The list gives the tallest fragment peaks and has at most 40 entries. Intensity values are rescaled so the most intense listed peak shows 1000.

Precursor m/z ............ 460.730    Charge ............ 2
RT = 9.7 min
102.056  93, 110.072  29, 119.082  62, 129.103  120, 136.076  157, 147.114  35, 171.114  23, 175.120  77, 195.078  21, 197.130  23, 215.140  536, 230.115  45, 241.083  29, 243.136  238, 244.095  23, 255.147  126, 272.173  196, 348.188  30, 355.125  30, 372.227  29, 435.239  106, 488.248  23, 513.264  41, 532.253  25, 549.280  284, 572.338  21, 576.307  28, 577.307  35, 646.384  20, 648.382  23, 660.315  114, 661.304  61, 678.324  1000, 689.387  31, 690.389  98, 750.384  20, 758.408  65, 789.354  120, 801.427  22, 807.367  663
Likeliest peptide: LEENYPR [99%]
Elemental formula: C40H61N11O14 | Cleavages seen: 6 of 6 | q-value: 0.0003 | Organism: Acididesulfobacillus acetoxydans | Neutral mass: 919.445 Da | Order not shown by the fragments: none
Assigned peaks: 102.056 is imm E, 136.076 is imm Y, 175.120 is y1, 215.140 is a2, 243.136 is b2, 244.095 is int EN, 255.147 is y2-NH3, 272.173 is y2, 435.239 is y3, 532.253 is y4-NH3, 549.280 is y4, 660.315 is y5-H2O, 661.304 is y5-NH3, 678.324 is y5, 789.354 is y6-H2O, 807.367 is y6

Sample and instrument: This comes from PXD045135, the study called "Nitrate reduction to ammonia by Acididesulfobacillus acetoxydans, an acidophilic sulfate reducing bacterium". Species sampled: Acididesulfobacillus acetoxydans. Experimental condition: strain: DSM 29876; material: cells; medium: anoxic basal medium with glycerol and yeast extract; time: mid-exponential phase; treatment: nitrate as electron acceptor (20 mM nitrate). The proteins were cleaved with trypsin. MS instrument: Orbitrap Exploris 480 | fragmentation: HCD.